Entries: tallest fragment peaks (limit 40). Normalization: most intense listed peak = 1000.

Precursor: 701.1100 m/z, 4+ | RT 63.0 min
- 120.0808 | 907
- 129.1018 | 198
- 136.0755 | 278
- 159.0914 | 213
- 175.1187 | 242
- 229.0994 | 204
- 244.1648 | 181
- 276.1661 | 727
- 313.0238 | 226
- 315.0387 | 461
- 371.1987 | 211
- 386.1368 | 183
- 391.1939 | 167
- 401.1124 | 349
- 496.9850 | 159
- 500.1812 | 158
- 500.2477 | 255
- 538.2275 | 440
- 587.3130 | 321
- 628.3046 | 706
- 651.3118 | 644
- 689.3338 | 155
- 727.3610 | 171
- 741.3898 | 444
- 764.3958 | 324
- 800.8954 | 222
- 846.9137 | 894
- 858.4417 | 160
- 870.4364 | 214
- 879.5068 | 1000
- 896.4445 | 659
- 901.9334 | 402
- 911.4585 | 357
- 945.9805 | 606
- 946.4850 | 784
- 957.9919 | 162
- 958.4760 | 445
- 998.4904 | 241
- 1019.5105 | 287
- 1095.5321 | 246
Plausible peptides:
  RDVEQLEQLIESHDVVFLLM(ox)DTR - 99%
Mods: oxidation on M20
Elemental formula: C121H197N33O41S
Monoisotopic mass: 2800.4065 Da
Error: +1.6 ppm
Intensity explained: 64%
Cleavages seen: 15 of 22
From protein: Ubiquitin-like modifier-activating enzyme ATG7 (ATG7, O95352)
Protein positions: 456-478
Precursor neutral mass: 2800.411 Da
Order taken from the database: R1-V3, L9-D14
Annotation:
120.0808	immonium F
175.1187	y1
276.1661	y2
371.1987	b3
391.1939	y3
500.2477	b4
538.2275	y4
587.3130	y5-CH4SO
628.3046	b5
651.3118	y5
741.3898	b6
764.3958	y6
846.9137	b14++
870.4364	b7
896.4445	b15++
911.4585	y7
945.9805	b16++
946.4850	b16++ 13C
957.9919	y16-NH3++
998.4904	b8
1019.5105	b17++

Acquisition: The material is from Homo sapiens. The protease here was trypsin. Note that fragmentation was by HCD.